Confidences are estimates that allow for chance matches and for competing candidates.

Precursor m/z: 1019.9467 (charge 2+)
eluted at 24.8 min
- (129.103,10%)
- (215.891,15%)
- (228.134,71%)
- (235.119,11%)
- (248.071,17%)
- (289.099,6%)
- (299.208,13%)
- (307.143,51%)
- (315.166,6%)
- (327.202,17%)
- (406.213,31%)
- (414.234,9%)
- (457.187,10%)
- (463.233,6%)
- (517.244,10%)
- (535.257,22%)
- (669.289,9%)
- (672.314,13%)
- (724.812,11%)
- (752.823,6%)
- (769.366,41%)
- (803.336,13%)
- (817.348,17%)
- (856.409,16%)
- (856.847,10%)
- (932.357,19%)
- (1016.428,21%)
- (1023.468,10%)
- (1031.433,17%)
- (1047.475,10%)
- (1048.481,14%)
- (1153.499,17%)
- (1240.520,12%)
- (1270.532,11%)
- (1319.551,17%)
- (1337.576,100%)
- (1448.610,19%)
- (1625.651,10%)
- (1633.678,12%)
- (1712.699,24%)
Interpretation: GGLVSC[Carbamidomethyl]QPSHC[Carbamidomethyl]SPHEVC[Carbamidomethyl]K (prob. 99%)
Elemental formula: C82H131N27O28S3 | Calculated mass: 2037.8819 Da | Precursor error: -1.5 ppm | Intensity explained: 86% | Cleavages seen: 13 of 17 | Organism: Mus musculus | Measured neutral mass: 2037.879 Da | Residues whose order the peaks leave open: G1-L3, C6-Q7, C17-K18
Peaks accounted for:
- (129.103,10%) "y1-H2O+"
- (215.891,15%) "n/a"
- (228.134,71%) "b3+"
- (235.119,11%) "internal PH"
- (248.071,17%) "internal SC[Carbamidomethyl]"
- (289.099,6%) "n/a"
- (299.208,13%) "a4+"
- (307.143,51%) "y2+"
- (315.166,6%) "n/a"
- (327.202,17%) "b4+"
- (406.213,31%) "y3+"
- (414.234,9%) "b5+"
- (457.187,10%) "n/a"
- (463.233,6%) "internal PHEV"
- (517.244,10%) "y4-H2O+"
- (535.257,22%) "y4+"
- (669.289,9%) "y11++"
- (672.314,13%) "y5+"
- (724.812,11%) "y12-NH3++"
- (752.823,6%) "b14++"
- (769.366,41%) "y6+"
- (803.336,13%) "n/a"
- (817.348,17%) "b15++"
- (856.409,16%) "y7+"
- (856.847,10%) "y14++"
- (932.357,19%) "n/a"
- (1016.428,21%) "y8+"
- (1023.468,10%) "b10+"
- (1031.433,17%) "n/a"
- (1047.475,10%) "n/a"
- (1048.481,14%) "n/a"
- (1153.499,17%) "y9+"
- (1240.520,12%) "y10+"
- (1270.532,11%) "b12+"
- (1319.551,17%) "y11-H2O+"
- (1337.576,100%) "y11+"
- (1448.610,19%) "y12-NH3+"
- (1625.651,10%) "y13+"
- (1633.678,12%) "b15+"
- (1712.699,24%) "y14+"

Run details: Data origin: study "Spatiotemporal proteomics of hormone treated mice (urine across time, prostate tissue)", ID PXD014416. The sample comes from Mus musculus. Conditions of this sample: material: prostate; treatment: untreated; time: 8 weeks. Cleavage enzyme: trypsin. MS instrument: Q Exactive | fragmentation: HCD.